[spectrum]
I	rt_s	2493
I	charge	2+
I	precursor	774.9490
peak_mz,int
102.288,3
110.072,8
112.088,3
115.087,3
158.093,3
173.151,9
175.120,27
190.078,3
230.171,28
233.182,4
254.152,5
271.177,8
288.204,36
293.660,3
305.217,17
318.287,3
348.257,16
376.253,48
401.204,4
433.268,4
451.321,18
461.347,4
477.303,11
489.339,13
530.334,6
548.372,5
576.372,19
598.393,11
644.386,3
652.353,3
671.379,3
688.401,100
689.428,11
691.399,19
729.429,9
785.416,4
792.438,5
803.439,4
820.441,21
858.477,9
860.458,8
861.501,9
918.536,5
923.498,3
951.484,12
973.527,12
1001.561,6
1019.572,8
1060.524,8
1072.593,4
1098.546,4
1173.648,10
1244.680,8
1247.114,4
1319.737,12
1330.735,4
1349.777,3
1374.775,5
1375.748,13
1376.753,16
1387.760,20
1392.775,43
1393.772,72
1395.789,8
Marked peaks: 175.120 is y1 +R | 288.204 is y2 +I | 530.334 is y4 +LE | 688.401 is y6 +GT | 803.439 is y7 +D | 860.458 is y8 +G | 973.527 is y9 +L | 1072.593 is y10 +V | 1173.648 is y11 +T | 376.253 is b1 +[TMTpro]-A | 477.303 is b2 +T | 576.372 is b3 +V | 861.501 is b6 +LGD | 918.536 is b7 +G | 1019.572 is b8 +T | 1374.775 is b11 +LEI | 158.093 is y1-NH3 | 271.177 is y2-NH3 | 671.379 is y6-NH3 | 785.416 is y7-H2O | 1001.561 is b8-H2O | 348.257 is a1 | 548.372 is a3 | 401.204 is internal-GTLE | 112.088 is immonium R-NH3 | 305.217 is tag ion
Call: [TMTpro]-ATVLGDGTLEIR
Certainty: 90%
Mods: a TMTpro tag on the N-terminus
Molecular formula: C61[13C]7H118N16[15N]2O22
Share of listed intensity explained: 47%
Bonds covered: 10 of 11
From protein: Leucine-rich repeat and immunoglobulin-like domain-containing nogo receptor-interacting protein 2 (Lingo2, Q3URE9)
Taxon: Mus musculus
Observed mass: 1547.883 Da
Stretches of unproven order: L9-E10
Further peaks fit a co-eluting peptide: [TMTpro]-AISDEMFK[TMTpro] [z=2] - 451.321 is y1 | 489.339 is b2 | 598.393 is y2 | 691.399 is b4 | 729.429 is y3 | 820.441 is b5 | 858.477 is y4 | 951.484 is b6 | 1098.546 is b7

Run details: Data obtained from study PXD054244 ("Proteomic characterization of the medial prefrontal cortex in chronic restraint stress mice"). The sample material stems from Mus musculus. The sample: material: medial prefrontal cortex. The digest was prepared with trypsin. The measurements were made on Orbitrap Fusion Lumos.